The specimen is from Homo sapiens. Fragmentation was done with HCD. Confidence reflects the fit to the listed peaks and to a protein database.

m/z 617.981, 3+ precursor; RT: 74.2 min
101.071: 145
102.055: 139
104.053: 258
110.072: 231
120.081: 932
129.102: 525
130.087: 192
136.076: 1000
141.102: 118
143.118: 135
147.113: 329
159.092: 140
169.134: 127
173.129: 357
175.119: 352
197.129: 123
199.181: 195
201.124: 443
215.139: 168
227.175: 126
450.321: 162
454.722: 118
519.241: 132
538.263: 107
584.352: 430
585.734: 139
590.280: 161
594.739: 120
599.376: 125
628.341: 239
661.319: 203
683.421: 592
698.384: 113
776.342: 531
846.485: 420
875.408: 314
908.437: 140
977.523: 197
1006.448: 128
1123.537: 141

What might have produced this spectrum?
RGVSAIVYMVDAADQEK (99%)

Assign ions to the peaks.
imm(Y) at 136.076; b7 at 683.421; y7 at 776.342; y1-H2O at 129.102; b6 at 584.352; b8 at 846.485; y1 at 147.113; y8 at 875.408; imm(M) at 104.053; y6 at 661.319; b9 at 977.523; y1-NH3 at 130.087; y5 at 590.280; imm(Q) at 101.071; imm(E) at 102.055; y4 at 519.241; y9 at 1006.448